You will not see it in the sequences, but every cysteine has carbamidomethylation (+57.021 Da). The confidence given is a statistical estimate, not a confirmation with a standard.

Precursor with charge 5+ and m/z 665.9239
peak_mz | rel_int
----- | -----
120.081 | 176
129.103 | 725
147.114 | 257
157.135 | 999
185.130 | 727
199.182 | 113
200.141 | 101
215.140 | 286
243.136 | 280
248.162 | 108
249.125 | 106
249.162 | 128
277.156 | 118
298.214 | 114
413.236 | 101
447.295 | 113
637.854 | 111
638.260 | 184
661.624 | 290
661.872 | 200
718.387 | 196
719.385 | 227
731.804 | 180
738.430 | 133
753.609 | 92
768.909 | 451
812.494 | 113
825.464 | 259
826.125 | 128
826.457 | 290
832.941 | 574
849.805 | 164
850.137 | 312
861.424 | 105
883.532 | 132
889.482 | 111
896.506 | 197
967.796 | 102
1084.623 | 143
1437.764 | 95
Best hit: ALLESGANVEDHNENGHTPLMEAASAGHVGVAK
P(correct): 60%
Lower-ranked matches: anything else, 40%
Precursor neutral mass: 3324.583 Da
Assigned peaks:
y1-H2O: 129.10
y1: 147.11
a2: 157.14
b2: 185.13
y2-H2O: 200.14
b3: 298.21
y9²⁺: 413.24
y15²⁺: 719.39
y8: 738.43
y9: 825.46
y10: 896.51
y15: 1437.76

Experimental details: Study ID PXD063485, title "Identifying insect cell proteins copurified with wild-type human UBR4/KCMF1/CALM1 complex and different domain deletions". This sample is of Trichoplusia ni origin. Proteolysis: trypsin. For these measurements the instrument was Orbitrap Exploris 480 and fragmentation was done by HCD.